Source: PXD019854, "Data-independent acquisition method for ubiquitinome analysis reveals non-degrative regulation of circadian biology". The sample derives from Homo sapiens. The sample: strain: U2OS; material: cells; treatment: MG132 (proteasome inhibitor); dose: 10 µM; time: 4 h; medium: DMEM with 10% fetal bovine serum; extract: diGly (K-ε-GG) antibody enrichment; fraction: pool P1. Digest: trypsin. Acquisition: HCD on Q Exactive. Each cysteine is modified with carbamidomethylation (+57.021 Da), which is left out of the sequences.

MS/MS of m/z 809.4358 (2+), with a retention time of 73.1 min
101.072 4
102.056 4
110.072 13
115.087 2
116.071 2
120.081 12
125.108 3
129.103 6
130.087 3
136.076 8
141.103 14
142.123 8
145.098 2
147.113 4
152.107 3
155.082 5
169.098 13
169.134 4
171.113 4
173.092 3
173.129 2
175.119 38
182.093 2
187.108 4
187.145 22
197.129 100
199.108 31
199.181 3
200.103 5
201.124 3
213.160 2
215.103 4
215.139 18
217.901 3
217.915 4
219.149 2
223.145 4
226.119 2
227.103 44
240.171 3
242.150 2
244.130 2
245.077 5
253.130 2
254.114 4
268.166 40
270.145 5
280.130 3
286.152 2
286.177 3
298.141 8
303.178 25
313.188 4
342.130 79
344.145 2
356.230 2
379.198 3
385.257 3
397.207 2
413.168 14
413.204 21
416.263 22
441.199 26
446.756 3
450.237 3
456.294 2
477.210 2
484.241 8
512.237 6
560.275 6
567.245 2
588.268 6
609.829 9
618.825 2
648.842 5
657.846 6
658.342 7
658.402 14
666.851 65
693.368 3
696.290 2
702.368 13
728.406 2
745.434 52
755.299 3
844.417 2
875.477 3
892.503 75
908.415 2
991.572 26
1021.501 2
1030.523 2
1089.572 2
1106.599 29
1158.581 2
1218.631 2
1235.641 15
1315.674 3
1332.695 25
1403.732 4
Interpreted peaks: 101.072 is imm Q; 102.056 is imm E; 120.081 is imm F; 141.103 is int. AP-CO; 145.098 is int. TA-CO; 155.082 is int. TA-H2O; 169.098 is int. AP; 173.092 is int. TA; 175.119 is y1+; 187.108 is int. DV-CO; 187.145 is a2+; 197.129 is b2-H2O+; 199.108 is int. PE-CO; 215.103 is int. DV; 215.139 is b2+; 227.103 is int. PE; 242.150 is int. LQ; 245.077 is int. ED; 268.166 is b3-H2O+; 270.145 is int. TAP; 280.130 is int. APE-H2O; 286.152 is y2-NH3+; 286.177 is b3+; 298.141 is int. APE; 303.178 is y2+; 342.130 is int. PED; 344.145 is int. EDV; 356.230 is int. K(gg)L; 413.168 is int. APED; 416.263 is y3+; 441.199 is int. PEDV; 446.756 is y6++; 588.268 is int. PEDVF; 657.846 is y10-H2O++; 658.342 is y10-H2O++ isotope; 658.402 is y4+; 666.851 is y10++; 693.368 is y11-H2O++; 702.368 is y11++; 728.406 is y5-NH3+; 745.434 is y5+; 875.477 is y6-NH3+; 892.503 is y6+; 991.572 is y7+; 1089.572 is y8-NH3+; 1106.599 is y8+; 1235.641 is y9+; 1332.695 is y10+; 1403.732 is y11+
Top candidate: LTAPEDVFSK(gg)LQR (99%)
Modifications: a diglycine remnant of ubiquitin on K10
Formula: C71H116N20O23
Protein match: Nuclear pore complex protein Nup205 (NUP205, Q92621)
Location: 1452-1464
Residues whose order the peaks leave open: L1-T2